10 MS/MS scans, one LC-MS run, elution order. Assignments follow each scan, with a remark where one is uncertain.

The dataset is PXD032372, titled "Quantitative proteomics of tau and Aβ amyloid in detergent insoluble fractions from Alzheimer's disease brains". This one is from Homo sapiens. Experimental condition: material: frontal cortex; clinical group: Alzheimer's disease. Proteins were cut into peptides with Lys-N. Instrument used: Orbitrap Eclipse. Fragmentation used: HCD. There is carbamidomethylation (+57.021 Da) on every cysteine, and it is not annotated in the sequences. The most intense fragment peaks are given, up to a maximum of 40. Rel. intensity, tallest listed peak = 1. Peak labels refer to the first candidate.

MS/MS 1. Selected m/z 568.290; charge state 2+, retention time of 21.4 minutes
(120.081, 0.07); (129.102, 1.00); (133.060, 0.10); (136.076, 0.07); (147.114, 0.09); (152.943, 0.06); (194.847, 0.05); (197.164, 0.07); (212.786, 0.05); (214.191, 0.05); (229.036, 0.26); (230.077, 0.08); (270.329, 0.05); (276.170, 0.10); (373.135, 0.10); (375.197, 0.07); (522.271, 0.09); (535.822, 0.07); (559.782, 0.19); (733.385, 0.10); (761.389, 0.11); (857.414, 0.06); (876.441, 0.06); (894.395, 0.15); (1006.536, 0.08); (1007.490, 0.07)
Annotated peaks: y1 133.060, y3 375.197, y4 522.271, y7 894.395, y8 1007.490, b6 761.389, y2-NH3 230.077, a2 214.191, prec-NH3²⁺ 559.782, int. NEE 373.135, Imm-F 120.081
Assignment: KINEEFKNN (prob. 0.99)
Bonds covered: 5 of 8
Organism: Homo sapiens
Stretches of unproven order: N3-E5, K7-N8

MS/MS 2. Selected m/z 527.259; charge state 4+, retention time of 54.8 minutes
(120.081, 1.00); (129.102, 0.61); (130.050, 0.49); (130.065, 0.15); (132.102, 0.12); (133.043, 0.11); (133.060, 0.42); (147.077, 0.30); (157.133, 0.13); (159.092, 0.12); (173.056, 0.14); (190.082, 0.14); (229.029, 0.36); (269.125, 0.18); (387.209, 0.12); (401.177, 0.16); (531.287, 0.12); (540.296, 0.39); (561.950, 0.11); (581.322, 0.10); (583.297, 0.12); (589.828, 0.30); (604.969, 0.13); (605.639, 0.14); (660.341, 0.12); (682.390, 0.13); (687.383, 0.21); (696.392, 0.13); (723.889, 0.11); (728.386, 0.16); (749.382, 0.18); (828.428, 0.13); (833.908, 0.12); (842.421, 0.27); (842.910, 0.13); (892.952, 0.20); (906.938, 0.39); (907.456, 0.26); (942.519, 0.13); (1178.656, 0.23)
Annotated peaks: y1 147.077, b6²⁺ 387.209, b12²⁺ 749.382, b13²⁺ 842.421, b13³⁺ 561.950, b14²⁺ 906.938, b14³⁺ 604.969, y1-NH3 130.050, b13-NH3²⁺ 833.908, Imm-F 120.081, Imm-C(cam) 133.043, Imm-W 159.092
Assignment: KTRQVCPLDNREWEFQ (prob. 0.90)
Bonds covered: 5 of 15
Organism: Homo sapiens
Stretches of unproven order: K1-C6, P7-E12

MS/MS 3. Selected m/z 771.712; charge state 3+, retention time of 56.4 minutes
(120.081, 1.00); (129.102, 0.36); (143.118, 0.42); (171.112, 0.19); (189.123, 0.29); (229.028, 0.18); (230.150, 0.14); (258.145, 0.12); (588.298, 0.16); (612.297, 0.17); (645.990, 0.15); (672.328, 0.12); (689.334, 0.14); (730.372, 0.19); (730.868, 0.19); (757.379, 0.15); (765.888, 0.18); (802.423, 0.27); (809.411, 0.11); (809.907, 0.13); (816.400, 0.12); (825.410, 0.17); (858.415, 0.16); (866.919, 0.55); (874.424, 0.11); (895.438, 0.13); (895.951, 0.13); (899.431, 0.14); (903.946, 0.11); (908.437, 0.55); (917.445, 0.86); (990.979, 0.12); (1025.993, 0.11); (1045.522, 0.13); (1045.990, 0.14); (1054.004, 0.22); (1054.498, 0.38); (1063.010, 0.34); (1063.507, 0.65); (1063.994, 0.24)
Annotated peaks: y2 189.123, b2 230.150, b5 588.298, b6 689.334, b7 802.423, b8 917.445, b13²⁺ 730.372, b14²⁺ 765.888, b15²⁺ 809.411, b16²⁺ 866.919, b18²⁺ 990.979, b20²⁺ 1063.010, y2-H2O 171.112, b6-NH3 672.328, b8-H2O 899.431, b14-NH3²⁺ 757.379, b16-NH3²⁺ 858.415, b17-H2O²⁺ 908.437, b19-NH3²⁺ 1025.993, b20-H2O²⁺ 1054.004, b20-NH3²⁺ 1054.498, int. SGI 258.145, Imm-F 120.081, b13²⁺ 13C 730.868, b15²⁺ 13C 809.907, b20²⁺ 13C 1063.507
Assignment: KTTQETIDKTANQASDTFSGIG (prob. 0.99)
Bonds covered: 11 of 21
Organism: Homo sapiens
Stretches of unproven order: K1-T2, T3-E5, K9-Q13, T17-F18, S19-G20, I21-G22

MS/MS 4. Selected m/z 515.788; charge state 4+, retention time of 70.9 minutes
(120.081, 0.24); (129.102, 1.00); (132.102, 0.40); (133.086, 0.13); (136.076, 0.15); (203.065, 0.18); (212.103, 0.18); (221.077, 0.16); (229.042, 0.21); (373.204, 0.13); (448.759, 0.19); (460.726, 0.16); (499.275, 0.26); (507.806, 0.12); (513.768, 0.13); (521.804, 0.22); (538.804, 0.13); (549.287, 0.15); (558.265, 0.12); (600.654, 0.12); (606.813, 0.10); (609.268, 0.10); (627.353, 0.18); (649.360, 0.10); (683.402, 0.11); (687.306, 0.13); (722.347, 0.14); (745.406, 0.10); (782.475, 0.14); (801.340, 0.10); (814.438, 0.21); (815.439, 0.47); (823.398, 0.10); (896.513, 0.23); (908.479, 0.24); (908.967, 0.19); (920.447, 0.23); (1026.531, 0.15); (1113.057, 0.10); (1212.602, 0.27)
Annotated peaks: y1 132.102, b6 683.402, b7 782.475, b8 896.513, b8²⁺ 448.759, b17²⁺ 908.479, b10-H2O²⁺ 538.804
Assignment: KVRAPMVNPTLGVHEADLL (prob. 0.90)
Bonds covered: 5 of 18
Organism: Homo sapiens
Stretches of unproven order: K1-M6, P9-D17

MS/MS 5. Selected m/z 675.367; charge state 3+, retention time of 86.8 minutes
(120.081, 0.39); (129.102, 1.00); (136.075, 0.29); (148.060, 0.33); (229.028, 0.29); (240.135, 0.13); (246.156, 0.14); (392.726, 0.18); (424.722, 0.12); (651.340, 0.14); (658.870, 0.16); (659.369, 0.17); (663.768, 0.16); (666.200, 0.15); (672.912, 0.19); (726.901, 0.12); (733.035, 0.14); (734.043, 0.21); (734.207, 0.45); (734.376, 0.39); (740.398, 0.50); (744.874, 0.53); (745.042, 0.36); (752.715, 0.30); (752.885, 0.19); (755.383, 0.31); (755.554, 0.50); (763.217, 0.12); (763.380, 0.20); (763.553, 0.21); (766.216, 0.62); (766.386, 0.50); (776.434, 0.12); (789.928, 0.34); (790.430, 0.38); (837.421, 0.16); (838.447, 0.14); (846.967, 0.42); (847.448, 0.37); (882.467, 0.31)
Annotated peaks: y1 148.060, b12²⁺ 658.870, b13²⁺ 740.398, b14²⁺ 789.928, b15²⁺ 846.967, b16²⁺ 882.467, y14-NH3²⁺ 744.874, b15-NH3²⁺ 838.447, Imm-Y 136.075, b12²⁺ 13C 659.369, b14²⁺ 13C 790.430
Assignment: KYNLGLDLRTAAYVNAIE (prob. 0.90)
Bonds covered: 6 of 17
Stretches of unproven order: K1-A12

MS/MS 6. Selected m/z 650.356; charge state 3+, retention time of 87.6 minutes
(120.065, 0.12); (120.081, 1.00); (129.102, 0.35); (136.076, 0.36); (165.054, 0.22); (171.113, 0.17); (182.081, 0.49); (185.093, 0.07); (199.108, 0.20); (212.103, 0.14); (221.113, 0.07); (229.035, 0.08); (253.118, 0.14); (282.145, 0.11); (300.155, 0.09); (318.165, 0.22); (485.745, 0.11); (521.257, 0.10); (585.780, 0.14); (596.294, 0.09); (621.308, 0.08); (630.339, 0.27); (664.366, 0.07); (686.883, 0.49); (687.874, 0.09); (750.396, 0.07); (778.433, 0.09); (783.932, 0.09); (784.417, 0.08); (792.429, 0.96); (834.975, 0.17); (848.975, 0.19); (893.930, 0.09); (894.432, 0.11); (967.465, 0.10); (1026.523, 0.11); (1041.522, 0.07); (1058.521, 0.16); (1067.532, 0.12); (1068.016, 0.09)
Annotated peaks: y1 182.081, y2 253.118, b6 664.366, b11²⁺ 630.339, b12²⁺ 686.883, b14²⁺ 792.429, b15²⁺ 848.975, b3-NH3 300.155, int. PN 212.103, Imm-F 120.081, Imm-Y 136.076
Assignment: KTSLSFLNRPDLPNLAY (prob. 0.90)
Bonds covered: 6 of 16
Organism: Homo sapiens
Stretches of unproven order: K1-F6, L7-D11, P13-N14

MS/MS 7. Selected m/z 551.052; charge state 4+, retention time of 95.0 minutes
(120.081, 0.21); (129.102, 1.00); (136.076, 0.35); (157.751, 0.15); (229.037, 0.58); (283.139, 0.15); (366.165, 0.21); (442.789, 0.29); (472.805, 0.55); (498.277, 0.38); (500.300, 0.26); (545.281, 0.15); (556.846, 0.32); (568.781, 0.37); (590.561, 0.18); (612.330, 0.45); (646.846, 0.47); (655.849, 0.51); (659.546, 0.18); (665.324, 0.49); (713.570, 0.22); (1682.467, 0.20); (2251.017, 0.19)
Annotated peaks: y3 366.165, y6 665.324, b9²⁺ 498.277, b11²⁺ 612.330, b12²⁺ 655.849, b12-H2O²⁺ 646.846, Imm-Y 136.076
Assignment: KLSSSIIHEIDSILGNKPYS (prob. 0.90)
Bonds covered: 5 of 19
Organism: Homo sapiens
Stretches of unproven order: K1-E9, I10-D11, G15-K17, P18-S20

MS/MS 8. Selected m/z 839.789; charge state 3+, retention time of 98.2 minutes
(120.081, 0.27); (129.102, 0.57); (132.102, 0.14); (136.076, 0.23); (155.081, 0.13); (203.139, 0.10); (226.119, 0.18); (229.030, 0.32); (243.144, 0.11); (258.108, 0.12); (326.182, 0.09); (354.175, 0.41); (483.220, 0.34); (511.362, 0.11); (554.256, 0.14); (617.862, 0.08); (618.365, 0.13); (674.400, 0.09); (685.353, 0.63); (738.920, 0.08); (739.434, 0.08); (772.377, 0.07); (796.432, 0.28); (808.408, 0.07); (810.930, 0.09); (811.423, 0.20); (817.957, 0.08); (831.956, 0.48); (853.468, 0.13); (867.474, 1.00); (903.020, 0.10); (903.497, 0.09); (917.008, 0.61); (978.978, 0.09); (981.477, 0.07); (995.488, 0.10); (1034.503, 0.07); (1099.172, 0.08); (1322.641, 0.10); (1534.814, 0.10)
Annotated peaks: y1 132.102, y2 203.139, y7 685.353, b5 511.362, b12²⁺ 617.862, b13²⁺ 674.400, b14²⁺ 738.920, b15²⁺ 796.432, b16²⁺ 831.956, b17²⁺ 867.474, b18²⁺ 917.008, y20-NH3²⁺ 995.488, int. PG 155.081, int. PGA 226.119, int. QE 258.108, int. PGAQ 354.175, int. PGAQE 483.220, int. PGAQEA 554.256
Assignment: KAVLVDLSGTLHIEDAAVPGAQEAL (prob. 0.90)
Bonds covered: 10 of 24
Organism: Homo sapiens
Stretches of unproven order: K1-V5, D6-H12, P19-E23

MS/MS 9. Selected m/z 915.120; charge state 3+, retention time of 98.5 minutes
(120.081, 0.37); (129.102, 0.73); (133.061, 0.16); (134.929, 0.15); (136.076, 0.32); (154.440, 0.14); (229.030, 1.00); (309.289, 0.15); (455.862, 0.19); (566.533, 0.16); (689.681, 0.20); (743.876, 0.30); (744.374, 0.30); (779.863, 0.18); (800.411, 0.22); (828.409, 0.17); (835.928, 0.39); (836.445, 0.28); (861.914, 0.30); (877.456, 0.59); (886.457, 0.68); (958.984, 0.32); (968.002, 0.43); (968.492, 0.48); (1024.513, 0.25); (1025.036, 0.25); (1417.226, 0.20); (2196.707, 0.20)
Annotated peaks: b13²⁺ 743.876, b14²⁺ 800.411, b15²⁺ 835.928, b16²⁺ 886.457, b17²⁺ 968.002, b18²⁺ 1024.513, b16-H2O²⁺ 877.456, b17-H2O²⁺ 958.984, Imm-Y 136.076, b13²⁺ 13C 744.374
Assignment: KASETQRSLLEQDLATYITECSSL (prob. 0.60)

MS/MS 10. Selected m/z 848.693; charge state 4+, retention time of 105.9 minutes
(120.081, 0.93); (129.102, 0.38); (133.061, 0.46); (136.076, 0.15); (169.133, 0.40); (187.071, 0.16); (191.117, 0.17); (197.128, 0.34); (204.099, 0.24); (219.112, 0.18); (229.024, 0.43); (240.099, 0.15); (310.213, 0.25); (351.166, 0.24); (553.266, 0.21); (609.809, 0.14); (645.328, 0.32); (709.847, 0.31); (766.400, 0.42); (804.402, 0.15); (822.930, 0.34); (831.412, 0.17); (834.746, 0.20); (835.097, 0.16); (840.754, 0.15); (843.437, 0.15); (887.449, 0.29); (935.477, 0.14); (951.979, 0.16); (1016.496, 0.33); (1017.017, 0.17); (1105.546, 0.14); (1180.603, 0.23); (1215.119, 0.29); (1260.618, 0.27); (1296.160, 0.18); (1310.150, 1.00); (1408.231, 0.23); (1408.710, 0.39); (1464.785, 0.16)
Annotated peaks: y1 133.061, y2 204.099, y3 351.166, b9²⁺ 553.266, b10²⁺ 609.809, b11²⁺ 645.328, b12²⁺ 709.847, b13²⁺ 766.400, b14²⁺ 822.930, b15²⁺ 887.449, b16²⁺ 951.979, b17²⁺ 1016.496, b20²⁺ 1180.603, b21²⁺ 1260.618, b21³⁺ 840.754, b22²⁺ 1310.150, b24²⁺ 1408.231, y2-NH3 187.071, b7-NH3 831.412, int. VP-CO 169.133, int. FA-CO 191.117, int. VP 197.128, int. FA 219.112, int. PVL 310.213, Imm-F 120.081
Assignment: KRFEETGQELAELLEEEKLSCVPVLIFAN (prob. 0.99)
Bonds covered: 16 of 28
Organism: Homo sapiens
Stretches of unproven order: K1-E9, K18-S20, P23-V24